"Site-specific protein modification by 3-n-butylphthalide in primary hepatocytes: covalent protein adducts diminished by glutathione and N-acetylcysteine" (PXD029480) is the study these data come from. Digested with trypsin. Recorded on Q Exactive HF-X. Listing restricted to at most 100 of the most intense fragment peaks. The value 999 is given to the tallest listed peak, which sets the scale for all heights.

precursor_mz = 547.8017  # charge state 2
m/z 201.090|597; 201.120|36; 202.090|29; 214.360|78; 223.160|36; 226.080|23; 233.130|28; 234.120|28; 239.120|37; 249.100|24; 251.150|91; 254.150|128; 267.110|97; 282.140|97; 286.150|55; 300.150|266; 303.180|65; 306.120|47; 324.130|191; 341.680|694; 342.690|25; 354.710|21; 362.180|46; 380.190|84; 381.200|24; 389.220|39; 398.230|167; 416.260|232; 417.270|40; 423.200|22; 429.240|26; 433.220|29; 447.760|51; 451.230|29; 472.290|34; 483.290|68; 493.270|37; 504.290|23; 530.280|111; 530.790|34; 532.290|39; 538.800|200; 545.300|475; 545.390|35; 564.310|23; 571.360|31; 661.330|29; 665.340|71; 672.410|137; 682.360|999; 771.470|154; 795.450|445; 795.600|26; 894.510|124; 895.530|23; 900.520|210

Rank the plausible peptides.
EAVIHEIQR
Reliability: high

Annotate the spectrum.
y2 +QR = 303.18 | y3 +I = 416.26 | y4 +E = 545.30 | y5 +H = 682.36 | y5++ = 341.68 | y6 +I = 795.45 | y6++ = 398.23 | y7 +V = 894.51 | y7++ = 447.76 | b2 +EA = 201.09 | b3 +V = 300.15 | y2-NH3 = 286.15 | y5-NH3 = 665.34 | y6-H2O++ = 389.22 | b3-H2O = 282.14 | b5-H2O = 532.29 | b6-H2O = 661.33 | parent-H2O++ = 538.80 | internal IH = 251.15 | internal HE = 267.11 | internal IHE-H2O = 362.18 | internal IHE = 380.19

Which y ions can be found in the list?
y2, y3, y4, y5, y6 and y7.

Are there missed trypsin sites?
The peptide contains none.